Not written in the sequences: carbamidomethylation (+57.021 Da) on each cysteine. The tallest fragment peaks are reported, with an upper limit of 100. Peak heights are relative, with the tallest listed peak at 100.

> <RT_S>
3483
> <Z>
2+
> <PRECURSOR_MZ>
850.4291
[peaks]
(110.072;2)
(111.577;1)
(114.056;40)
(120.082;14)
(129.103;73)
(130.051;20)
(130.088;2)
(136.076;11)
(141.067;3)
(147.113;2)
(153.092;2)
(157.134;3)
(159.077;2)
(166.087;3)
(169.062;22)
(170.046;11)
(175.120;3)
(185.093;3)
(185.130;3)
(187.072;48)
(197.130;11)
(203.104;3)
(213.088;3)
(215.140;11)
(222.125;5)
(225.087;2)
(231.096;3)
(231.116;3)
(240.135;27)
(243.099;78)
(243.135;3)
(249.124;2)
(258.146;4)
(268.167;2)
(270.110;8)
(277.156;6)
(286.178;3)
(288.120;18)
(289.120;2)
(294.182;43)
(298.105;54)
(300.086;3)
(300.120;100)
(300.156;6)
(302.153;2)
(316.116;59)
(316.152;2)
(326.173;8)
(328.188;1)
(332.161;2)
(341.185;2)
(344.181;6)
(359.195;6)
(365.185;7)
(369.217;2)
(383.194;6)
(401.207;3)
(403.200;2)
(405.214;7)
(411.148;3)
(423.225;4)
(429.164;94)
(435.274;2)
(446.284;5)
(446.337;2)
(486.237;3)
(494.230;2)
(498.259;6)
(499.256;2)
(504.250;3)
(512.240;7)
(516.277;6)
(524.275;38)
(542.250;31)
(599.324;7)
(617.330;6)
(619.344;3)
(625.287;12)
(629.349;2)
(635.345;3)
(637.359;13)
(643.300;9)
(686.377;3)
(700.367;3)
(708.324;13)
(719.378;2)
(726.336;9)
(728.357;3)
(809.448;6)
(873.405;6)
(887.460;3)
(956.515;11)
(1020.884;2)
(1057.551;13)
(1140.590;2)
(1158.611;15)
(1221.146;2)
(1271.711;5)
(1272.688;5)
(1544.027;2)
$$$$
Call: [+42.0106]-AEGEITTFTALTEKF - 99%
PTMs: acetylation on the N-terminus | Cleavages seen: 13 of 14 | Protein: Fibroblast growth factor 1 (FGF1, P05230) | Position in protein: 2-16 | Stretches of unproven order: T9-A10
Peak annotations: 114.056 b1; 120.082 immonium F; 157.134 internal AL-CO; 159.077 internal EG-CO; 166.087 y1; 169.062 internal EG-H2O; 185.093 internal TT-H2O; 185.130 internal AL; 187.072 internal EG; 197.130 internal IT-H2O; 203.104 internal TT; 215.140 internal IT; 225.087 b2-H2O; 231.116 internal TF-H2O; 240.135 internal EK-H2O; 243.099 b2; 243.135 internal EI; 249.124 internal TF; 258.146 internal EK; 268.167 internal TAL-H2O; 277.156 y2-NH3; 286.178 internal TAL; 294.182 y2; 298.105 internal EGE-H2O; 300.120 b3; 300.156 internal GEI; 316.116 internal EGE; 326.173 internal EIT-H2O; 341.185 internal TEK-H2O; 344.181 internal EIT; 359.195 internal TEK; 401.207 internal GEIT; 405.214 y3-H2O; 423.225 y3; 429.164 b4; 524.275 y4; 542.250 b5; 619.344 y5-H2O; 625.287 b6-H2O; 637.359 y5; 643.300 b6; 726.336 b7-H2O; 809.448 y7; 873.405 b8-H2O; 956.515 y8; 1140.590 y10-H2O; 1158.611 y10

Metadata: The specimen is from Homo sapiens. The experiment used HCD for fragmentation.